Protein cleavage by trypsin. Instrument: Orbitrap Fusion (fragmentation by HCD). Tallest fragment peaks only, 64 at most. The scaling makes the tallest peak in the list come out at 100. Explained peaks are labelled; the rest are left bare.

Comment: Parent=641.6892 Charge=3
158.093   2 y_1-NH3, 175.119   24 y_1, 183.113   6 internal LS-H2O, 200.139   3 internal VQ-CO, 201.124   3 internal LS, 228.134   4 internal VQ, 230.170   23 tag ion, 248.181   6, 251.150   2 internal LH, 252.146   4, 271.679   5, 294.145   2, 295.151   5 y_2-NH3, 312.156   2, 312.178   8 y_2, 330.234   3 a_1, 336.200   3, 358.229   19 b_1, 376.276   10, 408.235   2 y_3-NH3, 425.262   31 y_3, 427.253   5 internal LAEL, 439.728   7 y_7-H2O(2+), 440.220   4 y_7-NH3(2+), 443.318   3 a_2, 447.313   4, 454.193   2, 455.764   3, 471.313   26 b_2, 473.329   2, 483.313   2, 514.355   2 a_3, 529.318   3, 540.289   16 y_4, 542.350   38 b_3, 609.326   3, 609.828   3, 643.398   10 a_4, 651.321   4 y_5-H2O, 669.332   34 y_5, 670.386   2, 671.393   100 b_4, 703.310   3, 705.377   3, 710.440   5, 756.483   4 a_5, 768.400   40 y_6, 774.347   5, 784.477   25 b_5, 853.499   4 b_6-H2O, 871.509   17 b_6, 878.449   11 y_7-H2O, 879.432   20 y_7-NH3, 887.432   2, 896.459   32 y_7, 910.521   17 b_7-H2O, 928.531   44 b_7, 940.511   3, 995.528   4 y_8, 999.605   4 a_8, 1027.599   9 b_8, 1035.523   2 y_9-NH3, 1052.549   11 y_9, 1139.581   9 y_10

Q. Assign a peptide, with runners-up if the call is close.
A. [TMT6plex]-QLAELSGVQVEDLHR (very high, 99%)

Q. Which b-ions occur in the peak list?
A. b1, b2, b3, b4, b5, b6, b7 and b8.